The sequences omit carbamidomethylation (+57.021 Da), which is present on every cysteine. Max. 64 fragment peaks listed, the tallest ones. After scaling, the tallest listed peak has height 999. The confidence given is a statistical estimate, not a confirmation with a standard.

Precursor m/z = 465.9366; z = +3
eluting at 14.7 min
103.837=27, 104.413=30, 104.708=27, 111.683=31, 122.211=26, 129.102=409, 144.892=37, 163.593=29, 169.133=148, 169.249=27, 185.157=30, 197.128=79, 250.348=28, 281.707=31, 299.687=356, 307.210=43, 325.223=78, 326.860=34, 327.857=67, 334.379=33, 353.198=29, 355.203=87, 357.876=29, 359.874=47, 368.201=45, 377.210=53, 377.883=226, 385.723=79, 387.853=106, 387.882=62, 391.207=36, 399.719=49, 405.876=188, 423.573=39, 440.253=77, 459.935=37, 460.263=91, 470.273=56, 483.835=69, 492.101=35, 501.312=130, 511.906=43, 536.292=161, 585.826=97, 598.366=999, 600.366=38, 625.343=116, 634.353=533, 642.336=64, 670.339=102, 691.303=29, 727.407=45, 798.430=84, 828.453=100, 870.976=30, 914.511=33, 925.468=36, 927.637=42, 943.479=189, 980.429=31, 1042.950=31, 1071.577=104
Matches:
1) KPVKDTEPTRPK: 99%
Modifications: none; Formula: C61H106N18O19; Theoretical neutral mass: 1394.7882 Da; Mass error: -0.1 ppm; From protein: Collagen alpha-1(XII) chain (COL12A1, Q99715); Residues: 1508-1519; Order taken from the database: T9-P11
Annotation: y4 = 501.312, y5 = 598.366, y5²⁺ = 299.687, y6 = 727.407, y7 = 828.453, y8 = 943.479, y9 = 1071.577, y9²⁺ = 536.292, y10²⁺ = 585.826, y11²⁺ = 634.353, b3 = 325.223, b7 = 798.430, b7²⁺ = 399.719, b11²⁺ = 625.343, y1-H2O = 129.102, y6-H2O²⁺ = 355.203, y8-H2O = 925.468, b3-H2O = 307.210, b7-NH3²⁺ = 391.207, p-H2O³⁺ = 459.935, p-NH3³⁺ = 460.263, PV-CO internal = 169.133, PV internal = 197.128, PVKDTE internal = 670.339

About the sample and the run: Taxon: Homo sapiens. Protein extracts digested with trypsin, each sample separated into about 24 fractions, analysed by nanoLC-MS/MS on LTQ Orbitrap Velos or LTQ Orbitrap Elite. Fragmentation technique: HCD.